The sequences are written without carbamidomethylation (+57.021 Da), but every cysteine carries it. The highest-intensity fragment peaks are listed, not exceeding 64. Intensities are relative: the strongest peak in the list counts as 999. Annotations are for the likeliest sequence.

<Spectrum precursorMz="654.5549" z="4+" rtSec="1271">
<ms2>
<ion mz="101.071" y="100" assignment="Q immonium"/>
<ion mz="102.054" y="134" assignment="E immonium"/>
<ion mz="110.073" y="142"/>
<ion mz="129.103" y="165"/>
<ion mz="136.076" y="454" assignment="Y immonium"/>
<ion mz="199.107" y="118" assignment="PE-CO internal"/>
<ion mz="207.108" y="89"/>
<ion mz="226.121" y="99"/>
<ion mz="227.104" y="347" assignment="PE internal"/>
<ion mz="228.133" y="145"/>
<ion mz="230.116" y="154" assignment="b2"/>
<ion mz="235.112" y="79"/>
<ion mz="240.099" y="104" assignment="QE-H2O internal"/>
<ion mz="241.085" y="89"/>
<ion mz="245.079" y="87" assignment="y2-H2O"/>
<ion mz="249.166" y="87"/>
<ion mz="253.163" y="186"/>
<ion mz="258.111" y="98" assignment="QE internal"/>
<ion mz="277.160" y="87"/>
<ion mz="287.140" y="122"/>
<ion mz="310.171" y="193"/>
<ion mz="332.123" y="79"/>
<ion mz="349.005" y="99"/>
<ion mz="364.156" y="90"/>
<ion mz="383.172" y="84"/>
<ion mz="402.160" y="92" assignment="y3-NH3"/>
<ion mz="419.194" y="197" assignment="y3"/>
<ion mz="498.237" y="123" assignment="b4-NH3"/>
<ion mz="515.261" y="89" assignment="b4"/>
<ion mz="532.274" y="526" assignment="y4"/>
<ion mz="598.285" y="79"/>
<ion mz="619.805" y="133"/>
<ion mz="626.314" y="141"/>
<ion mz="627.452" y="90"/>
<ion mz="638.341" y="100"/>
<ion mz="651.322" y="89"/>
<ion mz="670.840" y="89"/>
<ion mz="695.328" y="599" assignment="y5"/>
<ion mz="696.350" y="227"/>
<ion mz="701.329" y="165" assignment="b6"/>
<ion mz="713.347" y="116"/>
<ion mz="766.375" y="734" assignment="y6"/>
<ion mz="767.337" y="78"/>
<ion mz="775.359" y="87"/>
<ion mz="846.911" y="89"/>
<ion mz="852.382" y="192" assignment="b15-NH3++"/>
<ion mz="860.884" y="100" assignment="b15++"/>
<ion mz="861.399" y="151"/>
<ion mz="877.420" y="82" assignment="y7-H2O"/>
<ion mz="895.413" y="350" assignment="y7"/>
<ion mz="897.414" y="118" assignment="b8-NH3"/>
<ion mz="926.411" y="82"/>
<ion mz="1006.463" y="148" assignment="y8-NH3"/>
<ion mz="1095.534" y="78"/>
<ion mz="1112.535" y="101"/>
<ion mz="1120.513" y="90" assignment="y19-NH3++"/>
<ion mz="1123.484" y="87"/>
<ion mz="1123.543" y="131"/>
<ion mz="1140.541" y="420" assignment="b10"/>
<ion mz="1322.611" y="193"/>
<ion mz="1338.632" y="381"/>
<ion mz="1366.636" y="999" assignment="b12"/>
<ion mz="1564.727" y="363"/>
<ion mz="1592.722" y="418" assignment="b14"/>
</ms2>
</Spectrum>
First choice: TQERGEGRPEPEPEQEAYLRED 0.99
Mods: none
Molecular formula: C108H167N33O43
Monoisotopic mass: 2614.1896 Da
Matched intensity: 60%
Protein: Diablo IAP-binding mitochondrial protein (DIABLO, G1TZ19)
Residues: 251-272
Protein's organism: Oryctolagus cuniculus

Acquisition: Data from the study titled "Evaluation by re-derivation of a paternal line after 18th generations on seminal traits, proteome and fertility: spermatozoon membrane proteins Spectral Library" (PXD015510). The sample was sourced from Oryctolagus cuniculus cuniculus. Recorded for this sample: strain: paternal line R; material: spermatozoa. Protease used: trypsin. Acquisition instrument: TripleTOF 5600.